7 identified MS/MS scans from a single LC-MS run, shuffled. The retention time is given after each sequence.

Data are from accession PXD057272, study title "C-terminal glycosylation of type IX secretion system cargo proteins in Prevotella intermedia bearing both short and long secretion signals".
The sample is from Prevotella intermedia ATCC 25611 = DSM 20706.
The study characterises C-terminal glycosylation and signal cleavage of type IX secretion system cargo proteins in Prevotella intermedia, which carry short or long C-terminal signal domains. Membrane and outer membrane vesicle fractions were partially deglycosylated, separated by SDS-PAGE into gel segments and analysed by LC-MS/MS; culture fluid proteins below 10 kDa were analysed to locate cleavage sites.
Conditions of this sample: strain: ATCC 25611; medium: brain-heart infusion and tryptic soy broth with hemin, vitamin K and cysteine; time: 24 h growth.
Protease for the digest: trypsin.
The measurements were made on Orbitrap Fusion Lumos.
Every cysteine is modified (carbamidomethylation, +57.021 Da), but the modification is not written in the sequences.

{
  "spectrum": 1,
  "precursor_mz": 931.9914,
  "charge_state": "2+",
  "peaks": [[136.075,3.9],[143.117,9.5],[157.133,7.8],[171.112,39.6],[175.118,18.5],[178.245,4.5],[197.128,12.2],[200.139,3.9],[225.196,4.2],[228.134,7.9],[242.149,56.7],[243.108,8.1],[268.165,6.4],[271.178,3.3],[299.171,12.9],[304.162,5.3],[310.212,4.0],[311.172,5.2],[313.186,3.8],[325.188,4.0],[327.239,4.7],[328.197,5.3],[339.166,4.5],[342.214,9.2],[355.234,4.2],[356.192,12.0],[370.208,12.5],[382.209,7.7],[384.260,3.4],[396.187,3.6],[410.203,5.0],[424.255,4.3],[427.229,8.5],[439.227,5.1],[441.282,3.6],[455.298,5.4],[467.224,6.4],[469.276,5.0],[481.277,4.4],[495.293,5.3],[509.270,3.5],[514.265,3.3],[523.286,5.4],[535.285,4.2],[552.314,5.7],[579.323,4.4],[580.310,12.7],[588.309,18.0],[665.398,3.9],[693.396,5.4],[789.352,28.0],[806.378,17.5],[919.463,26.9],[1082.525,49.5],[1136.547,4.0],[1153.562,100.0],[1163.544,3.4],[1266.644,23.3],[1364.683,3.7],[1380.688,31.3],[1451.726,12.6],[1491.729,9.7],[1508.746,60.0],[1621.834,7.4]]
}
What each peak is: imm(Y) (136.075); a2+ (143.117); b2+ (171.112); y1+ (175.118); int. NI-CO (200.139); int. NI (228.134); b3+ (242.149); int. GAN (243.108); int. ANI (299.171); y2+ (304.162); int. AIGA (313.186); a4+ (327.239); b4+ (355.234); int. IGAN (356.192); int. ANIA (370.208); y4-NH3+ (514.265); b7-H2O+ (579.323); b7-NH3+ (580.310); y5+ (588.309); b8-NH3+ (693.396); y6-NH3+ (789.352); y6+ (806.378); y7+ (919.463); y8+ (1082.525); y9+ (1153.562); y10+ (1266.644); y11+ (1380.688); y12+ (1451.726); y13-NH3+ (1491.729); y13+ (1508.746); y14+ (1621.834)
Sequence: GLAIGANIAYLW(+31.99)GNLER
Match probability: 0.90
RT: 53.4 min

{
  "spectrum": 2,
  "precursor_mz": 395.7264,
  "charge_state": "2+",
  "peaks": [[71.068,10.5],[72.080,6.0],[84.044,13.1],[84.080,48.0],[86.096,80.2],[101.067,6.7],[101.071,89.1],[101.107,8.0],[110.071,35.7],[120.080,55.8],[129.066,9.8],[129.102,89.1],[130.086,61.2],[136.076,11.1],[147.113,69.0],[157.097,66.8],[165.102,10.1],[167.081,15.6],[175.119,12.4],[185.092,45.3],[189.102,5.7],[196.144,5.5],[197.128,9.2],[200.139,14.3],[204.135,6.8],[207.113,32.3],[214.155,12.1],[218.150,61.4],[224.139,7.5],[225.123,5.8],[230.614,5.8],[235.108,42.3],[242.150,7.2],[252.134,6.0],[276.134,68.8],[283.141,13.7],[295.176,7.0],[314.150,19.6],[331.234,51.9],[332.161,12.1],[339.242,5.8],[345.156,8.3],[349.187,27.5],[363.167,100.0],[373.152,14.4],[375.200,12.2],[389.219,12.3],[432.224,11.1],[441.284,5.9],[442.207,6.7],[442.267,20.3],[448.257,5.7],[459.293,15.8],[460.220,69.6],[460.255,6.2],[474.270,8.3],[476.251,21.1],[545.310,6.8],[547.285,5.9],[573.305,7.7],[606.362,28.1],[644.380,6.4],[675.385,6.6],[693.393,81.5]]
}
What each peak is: imm(Q-NH3) (84.044); imm(K-NH3) (84.080); imm(L/I) (86.096); imm(Q) (101.071); imm(K) (101.107); imm(F) (120.080); y1-H2O+ (129.102); y1-NH3+ (130.086); y1+ (147.113); a2+ (157.097); b2-H2O+ (167.081); b2+ (185.092); y2-H2O+ (200.139); int. SF-CO (207.113); int. QI-CO (214.155); y2+ (218.150); int. SF (235.108); int. QI (242.150); int. FQ (276.134); b3-H2O+ (314.150); y3+ (331.234); b3+ (332.161); int. SFQ-H2O (345.156); int. SFQ (363.167); int. FQI (389.219); a4+ (432.224); y4-H2O+ (441.284); b4-H2O+ (442.207); y4-NH3+ (442.267); y4+ (459.293); b4+ (460.220); int. FQIA (460.255); int. SFQI (476.251); a5+ (545.310); b5+ (573.305); y5+ (606.362); y6-H2O+ (675.385); y6+ (693.393)
Sequence: PSFQIAK
Match probability: 0.99
RT: 26.9 min

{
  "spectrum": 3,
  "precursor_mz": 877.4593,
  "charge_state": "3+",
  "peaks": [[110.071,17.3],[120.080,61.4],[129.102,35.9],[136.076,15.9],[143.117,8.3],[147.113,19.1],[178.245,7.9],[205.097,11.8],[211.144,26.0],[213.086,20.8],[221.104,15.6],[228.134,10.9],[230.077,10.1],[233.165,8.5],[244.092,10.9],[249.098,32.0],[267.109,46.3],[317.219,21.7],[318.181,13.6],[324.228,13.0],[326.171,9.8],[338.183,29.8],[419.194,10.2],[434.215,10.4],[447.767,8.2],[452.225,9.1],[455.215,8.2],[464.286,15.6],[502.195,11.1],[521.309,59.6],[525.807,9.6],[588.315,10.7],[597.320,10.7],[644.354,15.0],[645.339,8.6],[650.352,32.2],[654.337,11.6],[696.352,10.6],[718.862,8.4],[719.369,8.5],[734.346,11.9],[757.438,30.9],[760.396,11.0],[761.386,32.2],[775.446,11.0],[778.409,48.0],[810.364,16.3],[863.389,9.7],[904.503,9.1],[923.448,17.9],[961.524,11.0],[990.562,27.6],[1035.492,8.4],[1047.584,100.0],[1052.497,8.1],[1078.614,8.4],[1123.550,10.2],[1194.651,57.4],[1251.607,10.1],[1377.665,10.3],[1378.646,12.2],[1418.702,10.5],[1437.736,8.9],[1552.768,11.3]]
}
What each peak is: imm(H) (110.071); imm(F) (120.080); y1-H2O+ (129.102); y1+ (147.113); int. FG (205.097); int. PL (211.144); int. VQ (228.134); int. DN (230.077); int. NE (244.092); b2-H2O+ (249.098); b2+ (267.109); y3+ (317.219); int. IFG (318.181); int. PLI (324.228); int. FGVD (419.194); b4-H2O+ (434.215); b4+ (452.225); y4+ (464.286); y5+ (521.309); b11-H2O++ (588.315); b11++ (597.320); b6-H2O+ (644.354); b6-NH3+ (645.339); y6+ (650.352); b12++ (654.337); b13++ (718.862); y13++ (719.369); b7-H2O+ (757.438); y7-H2O+ (760.396); y7-NH3+ (761.386); b7+ (775.446); y7+ (778.409); b8-H2O+ (904.503); b9-H2O+ (961.524); y9+ (990.562); y10+ (1047.584); b10+ (1078.614); y11+ (1194.651); b13-H2O+ (1418.702); y13+ (1437.736); y14+ (1552.768)
Sequence: EHGKPLIFGVDNEFGLVQEGFGLK
Match probability: 0.99
RT: 49.0 min

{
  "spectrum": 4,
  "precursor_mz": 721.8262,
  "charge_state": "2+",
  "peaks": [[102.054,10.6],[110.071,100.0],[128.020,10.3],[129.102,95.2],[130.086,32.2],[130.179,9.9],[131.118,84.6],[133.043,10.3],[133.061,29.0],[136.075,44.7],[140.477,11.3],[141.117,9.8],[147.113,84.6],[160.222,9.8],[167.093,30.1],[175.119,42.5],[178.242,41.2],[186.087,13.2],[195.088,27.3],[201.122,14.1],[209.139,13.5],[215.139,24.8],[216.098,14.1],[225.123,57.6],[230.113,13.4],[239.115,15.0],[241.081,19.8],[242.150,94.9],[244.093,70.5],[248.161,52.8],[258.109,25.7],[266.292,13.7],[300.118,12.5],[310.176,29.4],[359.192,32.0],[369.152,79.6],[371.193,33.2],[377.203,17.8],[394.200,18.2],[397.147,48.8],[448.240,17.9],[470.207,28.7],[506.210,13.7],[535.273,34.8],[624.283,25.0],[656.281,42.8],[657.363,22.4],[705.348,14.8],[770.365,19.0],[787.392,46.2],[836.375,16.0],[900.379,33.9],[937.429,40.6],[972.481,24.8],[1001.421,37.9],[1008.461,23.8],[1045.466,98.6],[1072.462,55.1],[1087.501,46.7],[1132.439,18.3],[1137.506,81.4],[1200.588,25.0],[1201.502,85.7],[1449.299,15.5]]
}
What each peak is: imm(E) (102.054); y1-H2O+ (129.102); y1-NH3+ (130.086); y1+ (147.113); b2-NH3+ (225.123); b2+ (242.150); y2+ (248.161); y3-H2O+ (359.192); b3+ (371.193); y3+ (377.203); y4+ (448.240); y5+ (535.273); y11-H2O++ (656.281); y7-CH4SO+ (836.375); y7+ (900.379); y8-CH4SO+ (937.429); y8+ (1001.421); y9-CH4SO+ (1008.461); y9+ (1072.462); y10-CH4SO+ (1137.506); y10+ (1201.502)
Sequence: IQEATW(+31.99)M(+15.99)SAETK
Match probability: 0.90
RT: 25.7 min

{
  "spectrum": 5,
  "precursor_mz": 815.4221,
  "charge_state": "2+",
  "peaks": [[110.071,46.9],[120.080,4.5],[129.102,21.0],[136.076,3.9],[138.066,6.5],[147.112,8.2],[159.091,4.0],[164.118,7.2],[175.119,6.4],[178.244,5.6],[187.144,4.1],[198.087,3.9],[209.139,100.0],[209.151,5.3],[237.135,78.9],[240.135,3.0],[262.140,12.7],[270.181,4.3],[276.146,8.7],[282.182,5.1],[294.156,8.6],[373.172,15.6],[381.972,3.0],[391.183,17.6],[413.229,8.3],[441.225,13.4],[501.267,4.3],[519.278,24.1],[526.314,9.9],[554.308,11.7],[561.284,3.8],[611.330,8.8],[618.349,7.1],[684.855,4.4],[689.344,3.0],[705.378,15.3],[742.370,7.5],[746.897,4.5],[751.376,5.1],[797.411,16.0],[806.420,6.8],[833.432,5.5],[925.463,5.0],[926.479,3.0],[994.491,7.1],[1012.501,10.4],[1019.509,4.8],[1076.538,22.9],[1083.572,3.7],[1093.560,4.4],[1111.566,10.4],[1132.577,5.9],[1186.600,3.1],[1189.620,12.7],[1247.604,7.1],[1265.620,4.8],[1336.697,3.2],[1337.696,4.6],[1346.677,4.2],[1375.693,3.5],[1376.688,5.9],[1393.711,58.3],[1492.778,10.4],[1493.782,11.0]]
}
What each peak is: imm(H) (110.071); imm(F) (120.080); y1-H2O+ (129.102); y1+ (147.112); imm(W) (159.091); a2+ (209.139); b2+ (237.135); y2+ (262.140); b3-H2O+ (276.146); b3+ (294.156); y3-H2O+ (373.172); y3+ (391.183); a4+ (413.229); b4+ (441.225); y4-H2O+ (501.267); y4+ (519.278); a5+ (526.314); b5+ (554.308); b6+ (611.330); y5+ (618.349); b12++ (684.855); y6+ (705.378); b13++ (742.370); y13++ (746.897); b7+ (797.411); precursor-H2O++ (806.420); y7+ (833.432); b8+ (925.463); b9-H2O+ (994.491); b9+ (1012.501); y8+ (1019.509); y9+ (1076.538); a10+ (1083.572); b10-H2O+ (1093.560); b10+ (1111.566); y10+ (1189.620); y11+ (1336.697); y11+ iso1 (1337.696); y12-H2O+ (1375.693); y12-NH3+ (1376.688); y12+ (1393.711); y13+ (1492.778); y13+ iso1 (1493.782)
Sequence: HVGFLGWQSVKEDK
Match probability: 0.99
RT: 31.3 min

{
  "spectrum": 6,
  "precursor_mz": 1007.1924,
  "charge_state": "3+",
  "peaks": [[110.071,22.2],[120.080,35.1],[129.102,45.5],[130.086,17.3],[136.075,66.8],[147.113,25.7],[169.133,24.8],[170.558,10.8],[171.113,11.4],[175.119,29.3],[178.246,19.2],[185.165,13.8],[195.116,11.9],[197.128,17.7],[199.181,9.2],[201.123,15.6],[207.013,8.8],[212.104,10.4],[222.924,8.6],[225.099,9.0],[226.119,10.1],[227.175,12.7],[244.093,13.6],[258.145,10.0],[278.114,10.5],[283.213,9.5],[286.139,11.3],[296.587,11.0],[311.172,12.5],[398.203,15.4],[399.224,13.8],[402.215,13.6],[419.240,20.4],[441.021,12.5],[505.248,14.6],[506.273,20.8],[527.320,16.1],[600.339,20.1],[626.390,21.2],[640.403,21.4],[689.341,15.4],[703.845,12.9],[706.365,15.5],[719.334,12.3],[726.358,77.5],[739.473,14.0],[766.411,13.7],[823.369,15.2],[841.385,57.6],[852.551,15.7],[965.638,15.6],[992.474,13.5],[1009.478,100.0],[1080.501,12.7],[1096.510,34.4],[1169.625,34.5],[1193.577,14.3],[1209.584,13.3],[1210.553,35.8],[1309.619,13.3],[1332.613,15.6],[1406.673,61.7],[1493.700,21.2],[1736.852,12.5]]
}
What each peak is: imm(F) (120.080); imm(Y) (136.075); int. PV-CO (169.133); int. GI (171.113); y1+ (175.119); a2+ (185.165); int. PV (197.128); int. II-CO (199.181); int. II (227.175); int. NE (244.093); int. DGI (286.139); int. PVN (311.172); int. SPVN (398.203); int. DGII (399.224); y3-NH3+ (402.215); y3+ (419.240); y9++ (505.248); y4+ (506.273); b6+ (626.390); y13++ (703.845); y6+ (726.358); b7+ (739.473); y7-H2O+ (823.369); y7+ (841.385); b8+ (852.551); b9+ (965.638); y9+ (1009.478); y10+ (1096.510); y11+ (1210.553); y12+ (1309.619); y13+ (1406.673); y14+ (1493.700)
Sequence: LVKDGIILLFGNNESPVNSPAN(+0.98)GYSPFR
Match probability: 0.99
RT: 52.3 min

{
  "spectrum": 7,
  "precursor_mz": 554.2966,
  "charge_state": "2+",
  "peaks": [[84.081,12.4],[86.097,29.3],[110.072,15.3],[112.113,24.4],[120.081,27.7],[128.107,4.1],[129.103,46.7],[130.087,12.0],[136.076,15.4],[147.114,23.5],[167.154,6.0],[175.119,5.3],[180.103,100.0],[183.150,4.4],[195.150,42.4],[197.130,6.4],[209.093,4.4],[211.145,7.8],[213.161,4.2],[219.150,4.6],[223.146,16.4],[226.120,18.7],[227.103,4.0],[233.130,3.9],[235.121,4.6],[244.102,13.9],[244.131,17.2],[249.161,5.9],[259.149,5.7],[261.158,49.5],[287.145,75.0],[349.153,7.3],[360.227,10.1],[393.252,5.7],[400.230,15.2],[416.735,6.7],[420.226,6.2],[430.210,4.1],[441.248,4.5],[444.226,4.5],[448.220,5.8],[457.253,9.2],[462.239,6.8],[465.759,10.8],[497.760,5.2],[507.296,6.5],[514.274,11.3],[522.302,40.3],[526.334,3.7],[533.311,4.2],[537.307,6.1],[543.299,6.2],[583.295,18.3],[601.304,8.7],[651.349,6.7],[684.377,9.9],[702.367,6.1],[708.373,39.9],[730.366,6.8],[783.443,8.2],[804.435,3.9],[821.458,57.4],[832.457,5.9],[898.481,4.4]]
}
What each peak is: imm(K-NH3) (84.081); imm(L/I) (86.097); a1+ (112.113); imm(F) (120.081); y1-H2O+ (129.103); y1-NH3+ (130.087); y1+ (147.114); b2-CH4SO+ (223.146); y2-NH3+ (244.131); a2+ (259.149); y2+ (261.158); b2+ (287.145); int. GGSF (349.153); y3+ (360.227); b4-CH4SO+ (393.252); b3+ (400.230); int. SFVN (448.220); b4+ (457.253); y4+ (507.296); b5+ (514.274); precursor-CH4SO++ (522.302); b6-CH4SO+ (537.307); b6-H2O+ (583.295); b6+ (601.304); y6+ (651.349); b7-CH4SO+ (684.377); y7+ (708.373); b7-H2O+ (730.366); b8-CH4SO+ (783.443); y8-NH3+ (804.435); y8+ (821.458)
Sequence: (+26.02)-IM(+15.99)LGGSFVNK
Match probability: 0.90
RT: 45.2 min